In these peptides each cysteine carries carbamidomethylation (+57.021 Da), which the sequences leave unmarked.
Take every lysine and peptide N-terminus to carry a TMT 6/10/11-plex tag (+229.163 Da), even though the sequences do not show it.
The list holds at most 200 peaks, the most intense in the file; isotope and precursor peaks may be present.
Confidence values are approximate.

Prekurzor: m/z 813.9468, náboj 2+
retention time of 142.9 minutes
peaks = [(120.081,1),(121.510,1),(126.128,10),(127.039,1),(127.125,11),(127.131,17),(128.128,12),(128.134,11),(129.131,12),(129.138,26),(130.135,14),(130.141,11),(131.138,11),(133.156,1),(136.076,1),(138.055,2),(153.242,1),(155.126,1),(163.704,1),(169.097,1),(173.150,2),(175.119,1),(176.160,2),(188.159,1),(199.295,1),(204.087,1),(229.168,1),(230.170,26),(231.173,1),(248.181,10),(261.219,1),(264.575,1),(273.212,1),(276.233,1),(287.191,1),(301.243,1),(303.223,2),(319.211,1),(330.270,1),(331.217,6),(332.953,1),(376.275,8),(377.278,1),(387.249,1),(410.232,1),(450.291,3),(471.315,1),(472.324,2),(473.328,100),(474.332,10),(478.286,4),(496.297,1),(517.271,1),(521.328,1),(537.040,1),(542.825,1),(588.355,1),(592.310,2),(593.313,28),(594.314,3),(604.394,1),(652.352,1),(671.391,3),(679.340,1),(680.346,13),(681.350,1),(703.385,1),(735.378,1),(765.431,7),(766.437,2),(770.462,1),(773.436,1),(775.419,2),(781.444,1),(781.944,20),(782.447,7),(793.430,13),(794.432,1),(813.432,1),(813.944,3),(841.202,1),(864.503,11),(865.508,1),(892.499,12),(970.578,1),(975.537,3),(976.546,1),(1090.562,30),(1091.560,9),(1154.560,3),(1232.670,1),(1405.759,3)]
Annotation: 120.08 imm. F; 126.13 reporter; 127.13 reporter; 127.13 reporter; 128.13 reporter; 128.13 reporter; 129.13 reporter; 129.14 reporter; 130.14 reporter; 130.14 reporter; 131.14 reporter; 230.17 cleaved tag; 231.17 cleaved tag M+1; 303.22 a1; 331.22 b1; 376.28 y1; 377.28 y1 M+1; 450.29 a2; 473.33 y2; 474.33 y2 M+1; 478.29 b2; 588.36 y3; 593.31 b3; 594.31 b3 M+1; 652.35 a4; 671.39 y4-CH4SO; 680.35 b4; 681.35 b4 M+1; 765.43 a5; 766.44 a5 M+1; 770.46 y5-CH4SO; 775.42 b5-H2O; 781.94 parent-CH4SO++; 782.45 parent-CH4SO++ M+1; 793.43 b5; 794.43 b5 M+1; 813.94 parent++; 864.50 a6; 865.51 a6 M+1; 892.50 b6; 970.58 y7-CH4SO; 975.54 b7-CH4SO; 976.55 b7-CH4SO M+1; 1090.56 b8-CH4SO; 1091.56 b8-CH4SO M+1; 1154.56 b8; 1232.67 y9-CH4SO
Peptide matches: {"TFDSIVM[Oxidation]DPK": "99%"}
Theoretical neutral mass: 1625.8740 Da
Bonds covered: 9 of 9
Protein match: Protein disulfide-isomerase A4 (PDIA4, P13667)
Location: 534-543
Taxon: Homo sapiens
Observed mass: 1625.879 Da
Stretches of unproven order: none

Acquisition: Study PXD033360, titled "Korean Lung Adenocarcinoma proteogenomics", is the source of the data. The sample is from Homo sapiens. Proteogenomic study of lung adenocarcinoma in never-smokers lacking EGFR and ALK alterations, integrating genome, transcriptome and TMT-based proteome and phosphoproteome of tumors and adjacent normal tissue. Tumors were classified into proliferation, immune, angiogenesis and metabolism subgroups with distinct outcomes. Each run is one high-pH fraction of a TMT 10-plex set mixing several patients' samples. The enzyme used for digestion was trypsin. MS2 spectra: HCD, acquired on Q Exactive.